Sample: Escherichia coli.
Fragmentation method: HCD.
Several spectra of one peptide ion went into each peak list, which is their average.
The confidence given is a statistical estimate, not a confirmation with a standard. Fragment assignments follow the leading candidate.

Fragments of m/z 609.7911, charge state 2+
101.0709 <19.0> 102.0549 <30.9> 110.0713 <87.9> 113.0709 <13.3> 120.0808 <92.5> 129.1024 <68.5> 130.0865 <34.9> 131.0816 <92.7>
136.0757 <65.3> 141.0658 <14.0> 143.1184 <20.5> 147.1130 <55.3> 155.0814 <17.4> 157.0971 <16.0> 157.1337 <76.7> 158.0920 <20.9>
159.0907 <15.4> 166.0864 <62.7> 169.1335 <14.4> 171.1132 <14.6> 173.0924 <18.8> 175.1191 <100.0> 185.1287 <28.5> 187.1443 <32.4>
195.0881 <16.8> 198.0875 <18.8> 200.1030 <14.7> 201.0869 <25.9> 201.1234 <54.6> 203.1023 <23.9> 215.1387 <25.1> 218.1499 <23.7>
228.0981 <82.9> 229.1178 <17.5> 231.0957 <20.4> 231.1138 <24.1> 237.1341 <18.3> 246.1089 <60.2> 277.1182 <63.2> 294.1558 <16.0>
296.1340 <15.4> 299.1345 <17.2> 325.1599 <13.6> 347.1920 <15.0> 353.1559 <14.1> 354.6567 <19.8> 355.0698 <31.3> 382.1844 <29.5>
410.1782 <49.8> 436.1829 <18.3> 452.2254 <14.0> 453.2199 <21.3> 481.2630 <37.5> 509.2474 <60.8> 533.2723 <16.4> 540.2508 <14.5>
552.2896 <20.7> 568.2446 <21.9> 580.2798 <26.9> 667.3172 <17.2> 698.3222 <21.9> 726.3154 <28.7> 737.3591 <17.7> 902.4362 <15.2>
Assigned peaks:
166.0864: y1 +F
902.4362: y9
246.1089: b3 +TGS
726.3154: b9
277.1182: y2-H2O
141.0658: b2-H2O
228.0981: b3-H2O
299.1345: b4-H2O
354.6567: b9-H2O++
131.0816: a2
698.3222: a9
294.1558: int(GHV)
296.1340: int(TGH)
353.1559: int(GTGH)
102.0549: imm(E)
110.0713: imm(H)
120.0808: imm(F)
Best candidate: TGSAGGTGHVVEF
Conf.: 90%
Modified residues: none
Calculated monoisotopic mass: 1217.5677 Da
Share of listed intensity explained: 35%
Backbone bonds with an ion: 4 of 12
Source protein: 3-isopropylmalate dehydratase large subunit (leuC, P0A6A6)
Protein positions: 191-203
Taxon: Escherichia coli
Order not shown by the fragments: T1-S3, G5-H9, V10-E12